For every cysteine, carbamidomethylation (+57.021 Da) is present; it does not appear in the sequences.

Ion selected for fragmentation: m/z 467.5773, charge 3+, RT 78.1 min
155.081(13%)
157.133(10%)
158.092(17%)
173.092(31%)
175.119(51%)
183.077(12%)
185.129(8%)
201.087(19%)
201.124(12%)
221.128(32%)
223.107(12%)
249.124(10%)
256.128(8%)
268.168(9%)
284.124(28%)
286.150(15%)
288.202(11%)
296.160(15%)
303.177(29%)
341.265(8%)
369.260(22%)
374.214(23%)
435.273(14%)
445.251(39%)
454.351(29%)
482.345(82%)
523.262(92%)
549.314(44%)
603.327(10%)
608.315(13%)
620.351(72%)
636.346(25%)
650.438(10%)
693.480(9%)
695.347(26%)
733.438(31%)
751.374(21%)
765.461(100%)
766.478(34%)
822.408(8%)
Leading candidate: TFTATLASYAAQR 0.99
Formula: C62H97N17O20; Theoretical neutral mass: 1399.7096 Da; Protein: Beta-lactamase (ampC, Q1LMH1); Stretches of unproven order: T1-F2, T3-A7
Fragment annotation:
155.081(13%) (unknown)
157.133(10%) (unknown)
158.092(17%) (y1-NH3)
173.092(31%) (unknown)
175.119(51%) (y1)
183.077(12%) (unknown)
185.129(8%) (unknown)
201.087(19%) (unknown)
201.124(12%) (unknown)
221.128(32%) (a2)
223.107(12%) (unknown)
249.124(10%) (b2)
256.128(8%) (unknown)
268.168(9%) (unknown)
284.124(28%) (unknown)
286.150(15%) (y2-NH3)
288.202(11%) (unknown)
296.160(15%) (unknown)
303.177(29%) (y2)
341.265(8%) (unknown)
369.260(22%) (unknown)
374.214(23%) (y3)
435.273(14%) (unknown)
445.251(39%) (y4)
454.351(29%) (unknown)
482.345(82%) (unknown)
523.262(92%) (unknown)
549.314(44%) (unknown)
603.327(10%) (unknown)
608.315(13%) (y5)
620.351(72%) (unknown)
636.346(25%) (unknown)
650.438(10%) (unknown)
693.480(9%) (unknown)
695.347(26%) (y6)
733.438(31%) (unknown)
751.374(21%) (unknown)
765.461(100%) (unknown)
766.478(34%) (unknown)
822.408(8%) (unknown)
Probably mixed in: RLVIPADLGYGAR (3+), giving 369.260 b3; 482.345 b4; 523.262 y5; 636.346 y6; 650.438 b6; 751.374 y7; 765.461 b7; 822.408 y8

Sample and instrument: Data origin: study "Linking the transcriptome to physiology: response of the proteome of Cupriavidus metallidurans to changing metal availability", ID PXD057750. The biological source of the sample is Cupriavidus metallidurans CH34. Sample details: medium: Tris-buffered mineral salt medium with sodium gluconate. Enzyme: trypsin. Instrument: Orbitrap Exploris 480; fragmentation: HCD.